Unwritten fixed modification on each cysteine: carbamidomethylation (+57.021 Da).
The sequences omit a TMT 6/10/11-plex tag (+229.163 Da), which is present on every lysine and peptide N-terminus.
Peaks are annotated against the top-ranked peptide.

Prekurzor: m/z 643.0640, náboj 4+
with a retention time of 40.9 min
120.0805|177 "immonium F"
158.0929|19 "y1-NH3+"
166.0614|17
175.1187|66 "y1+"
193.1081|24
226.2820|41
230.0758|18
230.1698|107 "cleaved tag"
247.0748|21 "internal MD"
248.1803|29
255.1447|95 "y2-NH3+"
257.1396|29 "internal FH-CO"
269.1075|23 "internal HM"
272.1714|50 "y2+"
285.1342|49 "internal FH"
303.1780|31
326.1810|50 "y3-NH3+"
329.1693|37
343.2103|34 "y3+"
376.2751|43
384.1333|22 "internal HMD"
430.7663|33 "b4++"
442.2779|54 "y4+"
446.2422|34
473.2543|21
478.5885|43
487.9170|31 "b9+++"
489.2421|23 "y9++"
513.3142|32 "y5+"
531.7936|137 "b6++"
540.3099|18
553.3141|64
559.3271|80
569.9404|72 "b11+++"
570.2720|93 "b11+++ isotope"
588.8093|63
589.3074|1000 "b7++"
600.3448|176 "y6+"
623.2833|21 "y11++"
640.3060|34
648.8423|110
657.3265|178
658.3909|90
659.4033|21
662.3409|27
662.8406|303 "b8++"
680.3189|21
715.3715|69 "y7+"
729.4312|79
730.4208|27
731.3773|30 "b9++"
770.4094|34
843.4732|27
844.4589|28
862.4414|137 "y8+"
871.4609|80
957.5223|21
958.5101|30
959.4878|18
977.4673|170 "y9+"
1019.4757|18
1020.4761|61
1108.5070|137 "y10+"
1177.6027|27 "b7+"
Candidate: SKGESDDFHMDFDSAVAPR
How sure: 99%
Modified residues: only the fixed ones
Calculated monoisotopic mass: 2568.2320 Da
Explained intensity: 69%
Protein: DNA topoisomerase 2-alpha (TOP2A, P11388)
Taxon: Homo sapiens
Precursor neutral mass: 2568.227 Da
Residues whose order the peaks leave open: S1-E4, S5-D6

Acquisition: The biological material was derived from Homo sapiens. Experimental condition: strain: SaOS-2; material: osteosarcoma cells; tmt mix: MST4 overexpression and empty vector control, three replicates each. The protease here was trypsin. These are HCD spectra acquired on Orbitrap Fusion.